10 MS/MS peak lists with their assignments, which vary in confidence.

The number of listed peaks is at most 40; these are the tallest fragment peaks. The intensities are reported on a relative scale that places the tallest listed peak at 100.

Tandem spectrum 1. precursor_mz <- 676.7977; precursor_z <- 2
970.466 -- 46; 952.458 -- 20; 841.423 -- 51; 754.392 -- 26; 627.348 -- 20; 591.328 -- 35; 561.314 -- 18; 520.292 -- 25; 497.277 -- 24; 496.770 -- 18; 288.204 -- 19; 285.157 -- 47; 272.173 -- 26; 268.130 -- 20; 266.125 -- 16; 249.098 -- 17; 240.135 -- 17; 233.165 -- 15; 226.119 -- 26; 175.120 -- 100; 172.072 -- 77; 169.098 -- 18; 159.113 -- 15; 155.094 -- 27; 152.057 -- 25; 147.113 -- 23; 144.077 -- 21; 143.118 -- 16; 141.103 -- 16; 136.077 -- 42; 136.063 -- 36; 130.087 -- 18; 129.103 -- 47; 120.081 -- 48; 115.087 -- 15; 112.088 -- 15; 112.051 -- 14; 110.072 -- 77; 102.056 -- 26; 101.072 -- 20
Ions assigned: 175.120 is y1, 288.204 is y2, 172.072 is b2, 285.157 is b3, 520.292 is y4-H3PO4, 591.328 is y5-H3PO4, 754.392 is y6-H3PO4, 841.423 is y7-H3PO4, 970.466 is y8-H3PO4, 268.130 is b3-NH3, 144.077 is a2, 102.056 is imm(E), 112.088 is imm(R-NH3), 136.077 is imm(Y)
Top hit: NGLESYAYS(ph)LR 99%
Mods: phosphorylation on S9; Monoisotopic mass: 1351.5809 Da; Organism: Neurospora crassa

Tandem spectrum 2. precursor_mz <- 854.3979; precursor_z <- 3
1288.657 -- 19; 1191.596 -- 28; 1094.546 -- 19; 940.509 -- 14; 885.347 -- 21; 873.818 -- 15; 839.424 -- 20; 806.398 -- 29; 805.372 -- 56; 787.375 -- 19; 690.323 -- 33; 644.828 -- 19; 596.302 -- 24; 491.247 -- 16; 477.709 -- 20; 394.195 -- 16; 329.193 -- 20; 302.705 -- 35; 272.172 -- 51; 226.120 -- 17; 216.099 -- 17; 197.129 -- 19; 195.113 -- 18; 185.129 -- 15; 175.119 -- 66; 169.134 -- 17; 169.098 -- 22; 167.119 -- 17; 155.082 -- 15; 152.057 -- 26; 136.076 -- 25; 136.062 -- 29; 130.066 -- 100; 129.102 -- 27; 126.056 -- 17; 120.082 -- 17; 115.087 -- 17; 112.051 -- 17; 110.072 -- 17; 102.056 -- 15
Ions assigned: 175.119 is y1, 839.424 is y8, 1094.546 is y11, 1191.596 is y12, 596.302 is y12 2+, 1288.657 is y13, 644.828 is y13 2+, 885.347 is b8, 690.323 is b7-H3PO4, 787.375 is b8-H3PO4, 394.195 is b8-H3PO4 2+, 491.247 is b10-H3PO4 2+, 226.120 is internal GPA, 110.072 is imm(H)
Top hit: (pyro)-QGIHTS(ph)TPPPPPPPPSAPPNGPAMR 35%; or (pyro)-QGIHTST(ph)PPPPPPPPSAPPNGPAMR 30%; or (pyro)-QGIHT(ph)STPPPPPPPPSAPPNGPAMR 20%
Localization is not certain.
Organism: Neurospora crassa

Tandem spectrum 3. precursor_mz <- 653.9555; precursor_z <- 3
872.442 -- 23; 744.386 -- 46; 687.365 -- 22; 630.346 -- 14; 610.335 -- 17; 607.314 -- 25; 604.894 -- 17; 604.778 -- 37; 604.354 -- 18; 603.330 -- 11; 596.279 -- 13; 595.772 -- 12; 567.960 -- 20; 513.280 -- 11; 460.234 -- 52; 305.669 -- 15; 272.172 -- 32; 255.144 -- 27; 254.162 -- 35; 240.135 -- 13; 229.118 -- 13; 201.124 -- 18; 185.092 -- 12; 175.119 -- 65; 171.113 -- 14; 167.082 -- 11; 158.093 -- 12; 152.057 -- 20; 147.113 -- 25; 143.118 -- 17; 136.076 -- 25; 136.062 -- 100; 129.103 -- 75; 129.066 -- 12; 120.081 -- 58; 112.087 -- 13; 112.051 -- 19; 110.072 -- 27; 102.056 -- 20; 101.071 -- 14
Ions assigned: 175.119 is y1, 272.172 is y2, 460.234 is y4, 630.346 is y6, 687.365 is y7, 744.386 is y8, 872.442 is y10, 607.314 is y13 2+, 158.093 is y1-NH3, 254.162 is y2-H2O, 255.144 is y2-NH3, 102.056 is imm(E), 112.087 is imm(R-NH3), 120.081 is imm(F)
Top hit: TES(ph)FDSLDLGAGGGIGMPR 35%; or TESFDS(ph)LDLGAGGGIGMPR 30%; or T(ph)ESFDSLDLGAGGGIGMPR 25%
Localization is not certain.
Organism: Neurospora crassa

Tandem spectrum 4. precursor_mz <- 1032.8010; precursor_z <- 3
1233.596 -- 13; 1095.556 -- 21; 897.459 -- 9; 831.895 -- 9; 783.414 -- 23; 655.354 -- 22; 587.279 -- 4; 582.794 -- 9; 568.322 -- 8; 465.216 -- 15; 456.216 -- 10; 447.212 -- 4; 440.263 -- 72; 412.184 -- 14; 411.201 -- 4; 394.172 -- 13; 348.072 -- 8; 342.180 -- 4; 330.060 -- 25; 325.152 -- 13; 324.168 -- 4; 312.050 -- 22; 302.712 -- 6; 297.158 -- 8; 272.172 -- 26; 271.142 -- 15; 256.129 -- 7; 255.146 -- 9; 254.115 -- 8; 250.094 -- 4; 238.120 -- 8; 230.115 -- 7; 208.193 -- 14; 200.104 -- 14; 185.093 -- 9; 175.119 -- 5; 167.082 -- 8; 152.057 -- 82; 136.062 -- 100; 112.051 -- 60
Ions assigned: 175.119 is y1, 272.172 is y2, 440.263 is y4, 568.322 is y5, 655.354 is y6, 783.414 is y8, 897.459 is y9, 1095.556 is y11, 200.104 is b2, 271.142 is b3, 342.180 is b4, 587.279 is b7, 255.146 is y2-NH3, 582.794 is y12-H3PO4 2+, 254.115 is b3-NH3, 324.168 is b4-H2O, 325.152 is b4-NH3, 411.201 is b5-H2O, 412.184 is b5-NH3, 230.115 is internal AAS, 238.120 is internal PSA-H2O, 256.129 is internal PSA, 297.158 is internal QPA
Top hit: QAAASASSATTQAATPSASSSS(ph)PTNGASQPAPR 75%

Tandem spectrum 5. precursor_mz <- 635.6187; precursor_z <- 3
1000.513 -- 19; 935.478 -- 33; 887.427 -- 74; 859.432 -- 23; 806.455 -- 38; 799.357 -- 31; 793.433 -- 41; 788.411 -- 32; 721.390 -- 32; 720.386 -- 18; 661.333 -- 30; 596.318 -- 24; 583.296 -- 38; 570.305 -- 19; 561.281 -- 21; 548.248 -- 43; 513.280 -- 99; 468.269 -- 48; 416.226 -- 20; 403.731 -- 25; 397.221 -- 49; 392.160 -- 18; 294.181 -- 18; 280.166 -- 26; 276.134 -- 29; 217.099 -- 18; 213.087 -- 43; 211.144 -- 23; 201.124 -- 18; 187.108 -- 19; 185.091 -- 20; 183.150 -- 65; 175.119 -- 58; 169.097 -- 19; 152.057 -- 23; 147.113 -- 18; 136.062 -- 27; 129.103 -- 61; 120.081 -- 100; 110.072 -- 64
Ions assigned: 175.119 is y1, 561.281 is y5, 788.411 is y7, 935.478 is y8, 110.072 is imm(H), 120.081 is imm(F)
Top hit: SSFS(ph)LSGSHFNITMGPR 35%; or SS(ph)FSLSGSHFNITMGPR 25%; or S(ph)SFSLSGSHFNITMGPR 20%; or SSFSLS(ph)GSHFNITMGPR 10%
Localization is not certain.
Organism: Neurospora crassa

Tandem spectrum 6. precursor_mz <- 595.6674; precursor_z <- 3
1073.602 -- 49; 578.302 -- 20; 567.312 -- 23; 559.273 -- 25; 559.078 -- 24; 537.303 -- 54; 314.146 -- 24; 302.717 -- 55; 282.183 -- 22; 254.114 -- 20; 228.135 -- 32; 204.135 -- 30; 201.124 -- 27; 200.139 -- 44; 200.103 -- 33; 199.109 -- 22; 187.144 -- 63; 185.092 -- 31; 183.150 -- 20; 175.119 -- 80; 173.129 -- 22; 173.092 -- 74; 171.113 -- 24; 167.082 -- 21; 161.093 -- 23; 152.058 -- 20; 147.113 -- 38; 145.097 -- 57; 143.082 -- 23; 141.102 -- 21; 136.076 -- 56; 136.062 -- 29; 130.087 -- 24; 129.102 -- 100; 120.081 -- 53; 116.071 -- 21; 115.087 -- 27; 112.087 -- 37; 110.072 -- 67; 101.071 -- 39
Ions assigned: 147.113 is y1, 204.135 is y2, 1073.602 is y12, 537.303 is y12 2+, 173.092 is b2, 129.102 is y1-H2O, 130.087 is y1-NH3, 145.097 is a2, 200.103 is internal GAA, 228.135 is internal AVG, 314.146 is internal AQN, 101.071 is imm(Q)
Top hit: TAAQNIIPSSTGAAKAVGK 60%

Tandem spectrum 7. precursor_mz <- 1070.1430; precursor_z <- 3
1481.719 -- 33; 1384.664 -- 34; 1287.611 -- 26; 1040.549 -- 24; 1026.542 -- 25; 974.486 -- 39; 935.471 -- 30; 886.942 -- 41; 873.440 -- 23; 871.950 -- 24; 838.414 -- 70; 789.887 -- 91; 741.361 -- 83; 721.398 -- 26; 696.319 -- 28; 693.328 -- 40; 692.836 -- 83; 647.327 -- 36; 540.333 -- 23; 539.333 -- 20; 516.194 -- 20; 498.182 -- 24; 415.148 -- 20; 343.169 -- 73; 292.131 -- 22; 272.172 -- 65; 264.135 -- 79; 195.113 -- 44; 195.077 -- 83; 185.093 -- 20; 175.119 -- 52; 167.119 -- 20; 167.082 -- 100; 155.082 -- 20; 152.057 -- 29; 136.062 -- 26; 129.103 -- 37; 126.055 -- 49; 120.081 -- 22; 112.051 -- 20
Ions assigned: 175.119 is y1, 873.440 is y7, 974.486 is y8, 1287.611 is y11, 1384.664 is y12, 692.836 is y12 2+, 1481.719 is y13, 741.361 is y13 2+, 789.887 is y14 2+, 838.414 is y15 2+, 886.942 is y16 2+, 935.471 is y17 2+, 415.148 is b4-H2O, 516.194 is b5-H2O
Top hit: EDSTTEDSIPS(ph)PPPPPPPPTDTPLTEEER 45%; or EDSTTEDS(ph)IPSPPPPPPPPTDTPLTEEER 30%
Localization is not certain.

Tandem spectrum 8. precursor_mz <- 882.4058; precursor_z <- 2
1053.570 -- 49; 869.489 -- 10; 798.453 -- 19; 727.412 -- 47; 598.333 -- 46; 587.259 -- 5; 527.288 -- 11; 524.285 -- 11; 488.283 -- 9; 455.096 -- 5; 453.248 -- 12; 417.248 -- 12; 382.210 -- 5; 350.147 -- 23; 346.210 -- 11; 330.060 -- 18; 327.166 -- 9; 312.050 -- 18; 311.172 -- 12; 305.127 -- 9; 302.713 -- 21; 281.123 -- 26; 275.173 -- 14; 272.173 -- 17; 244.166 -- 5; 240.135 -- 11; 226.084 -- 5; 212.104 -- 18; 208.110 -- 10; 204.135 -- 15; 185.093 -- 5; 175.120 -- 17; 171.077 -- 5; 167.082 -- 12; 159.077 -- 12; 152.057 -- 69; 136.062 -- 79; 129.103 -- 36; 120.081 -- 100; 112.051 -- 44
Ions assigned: 204.135 is y2, 275.173 is y3, 346.210 is y4, 417.248 is y5, 488.283 is y6, 727.412 is y9, 798.453 is y10, 869.489 is y11, 1053.570 is y13, 527.288 is y13 2+, 159.077 is b2, 129.103 is y1-H2O, 240.135 is internal AAP, 311.172 is internal AAPA, 327.166 is internal PSAA, 382.210 is internal PAAAA, 453.248 is internal PAAAAA
Top hit: SASSS(ph)PNPSAAPAAAAAAGK 80%; or SASS(ph)SPNPSAAPAAAAAAGK 15%
Localization is not certain.
Organism: Neurospora crassa

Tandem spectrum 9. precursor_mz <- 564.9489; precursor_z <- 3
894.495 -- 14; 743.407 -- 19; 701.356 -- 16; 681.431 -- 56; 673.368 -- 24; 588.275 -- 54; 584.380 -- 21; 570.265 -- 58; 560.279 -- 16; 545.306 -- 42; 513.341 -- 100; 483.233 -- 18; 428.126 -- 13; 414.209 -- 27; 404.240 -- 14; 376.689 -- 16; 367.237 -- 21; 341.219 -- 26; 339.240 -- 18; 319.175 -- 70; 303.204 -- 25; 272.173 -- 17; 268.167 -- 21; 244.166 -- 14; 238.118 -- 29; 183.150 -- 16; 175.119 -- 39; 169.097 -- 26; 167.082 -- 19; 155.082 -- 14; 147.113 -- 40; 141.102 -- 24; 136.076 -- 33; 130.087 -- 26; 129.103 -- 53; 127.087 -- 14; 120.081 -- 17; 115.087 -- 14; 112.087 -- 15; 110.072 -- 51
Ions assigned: 147.113 is y1, 303.204 is y3, 513.341 is y5, 584.380 is y6, 681.431 is y7, 341.219 is y7 2+, 414.209 is b4, 588.275 is b6, 701.356 is b7, 129.103 is y1-H2O, 130.087 is y1-NH3, 404.240 is y9-H3PO4 2+, 483.233 is b5-H2O, 570.265 is b6-H2O, 560.279 is a6, 673.368 is a7, 141.102 is internal PA-CO, 169.097 is internal PA, 268.167 is internal PLG, 367.237 is internal PLGV, 112.087 is imm(R-NH3)
Top hit: RGEASSISGS(ph)PAPLGVK 80%; or RGEASSIS(ph)GSPAPLGVK 15%
Localization is not certain.
Organism: Neurospora crassa

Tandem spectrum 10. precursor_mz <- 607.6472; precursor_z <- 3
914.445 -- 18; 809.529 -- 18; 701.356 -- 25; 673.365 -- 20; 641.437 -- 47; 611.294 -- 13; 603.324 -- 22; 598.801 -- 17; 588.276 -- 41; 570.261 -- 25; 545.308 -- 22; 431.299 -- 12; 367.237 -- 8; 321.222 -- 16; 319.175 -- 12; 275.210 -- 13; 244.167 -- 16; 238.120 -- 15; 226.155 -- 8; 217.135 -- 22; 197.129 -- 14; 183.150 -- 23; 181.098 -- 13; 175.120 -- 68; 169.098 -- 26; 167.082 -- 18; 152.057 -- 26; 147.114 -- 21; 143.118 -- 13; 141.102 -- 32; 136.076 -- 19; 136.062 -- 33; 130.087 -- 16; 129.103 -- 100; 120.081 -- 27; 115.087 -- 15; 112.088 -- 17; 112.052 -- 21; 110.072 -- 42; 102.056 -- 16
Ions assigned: 147.114 is y1, 275.210 is y2, 431.299 is y4, 641.437 is y6, 321.222 is y6 2+, 809.529 is y8, 588.276 is b6, 701.356 is b7, 129.103 is y1-H2O, 130.087 is y1-NH3, 570.261 is b6-H2O, 914.445 is b10-H3PO4, 673.365 is a7, 367.237 is internal PLGV, 102.056 is imm(E), 112.088 is imm(R-NH3)
Top hit: RGEASSISGS(ph)PAPLGVKK 60%; or RGEASSIS(ph)GSPAPLGVKK 30%
Localization is not certain.
Organism: Neurospora crassa

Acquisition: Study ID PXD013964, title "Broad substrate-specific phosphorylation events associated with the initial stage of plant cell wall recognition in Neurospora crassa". The sample originates from Neurospora crassa. The study asks how Neurospora crassa changes protein phosphorylation in the first minutes after sensing plant cell wall-related sugars. Sucrose-grown wild-type mycelium was starved briefly, then shifted for 2 min to D-galacturonic acid plus L-rhamnose, D-glucose, D-xylose, cellobiose or glucomannodextrins, or kept for 1 h without carbon, with 4 biological replicates. Global proteome and IMAC-enriched phosphoproteome were measured label-free. The proteins underwent trypsin digestion. Recorded on Q Exactive.